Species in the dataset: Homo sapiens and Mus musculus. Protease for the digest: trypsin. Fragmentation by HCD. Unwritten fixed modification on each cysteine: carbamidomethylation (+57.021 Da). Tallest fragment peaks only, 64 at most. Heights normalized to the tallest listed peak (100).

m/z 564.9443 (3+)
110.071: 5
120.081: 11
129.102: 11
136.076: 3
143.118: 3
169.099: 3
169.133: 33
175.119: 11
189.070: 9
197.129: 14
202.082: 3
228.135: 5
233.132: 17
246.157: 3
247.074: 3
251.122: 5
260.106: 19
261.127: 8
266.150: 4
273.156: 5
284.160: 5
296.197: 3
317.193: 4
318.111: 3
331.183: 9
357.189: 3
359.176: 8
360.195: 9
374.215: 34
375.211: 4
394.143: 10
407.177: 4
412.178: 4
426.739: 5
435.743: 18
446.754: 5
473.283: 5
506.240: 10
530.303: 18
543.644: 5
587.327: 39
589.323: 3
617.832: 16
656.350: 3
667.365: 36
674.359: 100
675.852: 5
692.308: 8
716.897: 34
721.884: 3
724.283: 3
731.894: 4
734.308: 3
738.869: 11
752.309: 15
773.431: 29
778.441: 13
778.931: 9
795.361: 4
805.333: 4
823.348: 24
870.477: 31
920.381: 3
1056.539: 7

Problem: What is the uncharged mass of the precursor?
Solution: 1691.811 Da, from (m/z − 1.00728) × 3.

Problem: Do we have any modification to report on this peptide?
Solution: No.

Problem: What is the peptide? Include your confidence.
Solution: MGAVFMDAPVSGGVGAAR
Confidence in the match: 99%

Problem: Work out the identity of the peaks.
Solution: 120.081: immonium F, 169.099: AP internal, 169.133: PV-28 internal, 175.119: y1, 189.070: b2, 197.129: PV internal, 202.082: SGG internal, 228.135: GAV internal, 246.157: y2, 247.074: MD internal, 260.106: b3, 266.150: PVS-18 internal, 284.160: PVS internal, 317.193: y3, 318.111: MDA internal, 331.183: a4, 357.189: y4-17, 359.176: b4, 374.215: y4, 394.143: FMD internal, 426.739: y10-18^2, 435.743: y10^2, 473.283: y5, 506.240: b5, 530.303: y6, 587.327: y7, 656.350: y8-18, 674.359: y8, 734.308: b7-18, 752.309: b7, 773.431: y9, 805.333: b8-18, 823.348: b8, 870.477: y10, 1056.539: y12

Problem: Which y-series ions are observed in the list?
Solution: y1, y2, y3, y4, y5, y6, y7, y8, y9, y10 and y12.

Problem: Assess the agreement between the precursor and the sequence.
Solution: Theoretical m/z = 564.9447, thus error = -0.8 ppm.

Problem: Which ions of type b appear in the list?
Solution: b2, b3, b4, b5, b7 and b8.

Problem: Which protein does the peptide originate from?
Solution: 3-hydroxyisobutyrate dehydrogenase, mitochondrial (HIBADH, P31937, Homo sapiens), residues 150 to 167; it is shared, with other genes numbering 1.